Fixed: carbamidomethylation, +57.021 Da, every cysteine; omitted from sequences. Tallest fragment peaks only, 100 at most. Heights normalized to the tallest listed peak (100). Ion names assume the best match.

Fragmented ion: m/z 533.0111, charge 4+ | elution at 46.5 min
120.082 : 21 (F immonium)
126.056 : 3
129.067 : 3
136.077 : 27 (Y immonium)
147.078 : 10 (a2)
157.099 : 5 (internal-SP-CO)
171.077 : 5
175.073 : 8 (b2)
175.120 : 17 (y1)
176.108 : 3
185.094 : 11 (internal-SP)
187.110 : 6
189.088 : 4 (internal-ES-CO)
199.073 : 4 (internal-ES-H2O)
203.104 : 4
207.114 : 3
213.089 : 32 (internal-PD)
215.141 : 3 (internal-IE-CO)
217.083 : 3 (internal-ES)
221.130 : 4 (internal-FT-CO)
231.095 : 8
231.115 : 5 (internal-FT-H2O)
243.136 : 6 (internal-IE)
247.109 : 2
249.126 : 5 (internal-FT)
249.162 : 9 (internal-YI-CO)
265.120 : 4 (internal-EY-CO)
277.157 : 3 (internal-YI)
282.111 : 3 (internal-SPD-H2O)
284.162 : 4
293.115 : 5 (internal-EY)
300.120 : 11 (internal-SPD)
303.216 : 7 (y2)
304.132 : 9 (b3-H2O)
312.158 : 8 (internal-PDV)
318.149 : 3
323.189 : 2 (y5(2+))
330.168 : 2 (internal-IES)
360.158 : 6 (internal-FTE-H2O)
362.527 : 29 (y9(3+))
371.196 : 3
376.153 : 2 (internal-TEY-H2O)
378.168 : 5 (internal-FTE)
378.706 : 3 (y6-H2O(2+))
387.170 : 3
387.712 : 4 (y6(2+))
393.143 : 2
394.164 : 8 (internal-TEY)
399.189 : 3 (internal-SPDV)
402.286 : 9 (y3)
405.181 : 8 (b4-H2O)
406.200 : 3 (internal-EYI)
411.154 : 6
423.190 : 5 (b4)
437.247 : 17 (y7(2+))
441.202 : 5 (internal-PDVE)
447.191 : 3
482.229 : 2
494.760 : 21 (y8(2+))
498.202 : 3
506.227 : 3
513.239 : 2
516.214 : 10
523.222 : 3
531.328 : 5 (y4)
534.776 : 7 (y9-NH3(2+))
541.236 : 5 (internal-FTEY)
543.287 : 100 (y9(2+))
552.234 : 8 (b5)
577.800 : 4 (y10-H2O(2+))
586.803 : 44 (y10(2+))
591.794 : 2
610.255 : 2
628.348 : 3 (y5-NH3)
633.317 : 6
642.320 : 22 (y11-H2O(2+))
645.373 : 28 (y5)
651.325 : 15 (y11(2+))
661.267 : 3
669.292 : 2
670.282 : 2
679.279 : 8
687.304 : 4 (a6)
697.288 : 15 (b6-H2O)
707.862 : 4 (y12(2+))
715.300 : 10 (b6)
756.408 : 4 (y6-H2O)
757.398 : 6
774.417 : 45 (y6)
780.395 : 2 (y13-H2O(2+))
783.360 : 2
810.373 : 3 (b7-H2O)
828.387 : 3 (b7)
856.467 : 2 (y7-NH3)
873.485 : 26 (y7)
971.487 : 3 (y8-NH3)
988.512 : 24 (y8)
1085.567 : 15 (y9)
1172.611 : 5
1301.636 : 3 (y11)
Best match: SSFTEYIESPDVENEVKR (prob. 0.99)
Formula: C92H141N23O35 | Precursor error: +9.0 ppm | Backbone bonds with an ion: 15 of 17 | Protein: Transcription initiation factor TFIID subunit 7-like (TAF7L, Q5H9L4) | Location: 250-267 | Organism: Homo sapiens | Observed mass: 2128.015 Da | Stretches of unproven order: F3-T4

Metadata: The biological material was derived from Homo sapiens. Protease: trypsin. The technique used to fragment the peptides was HCD.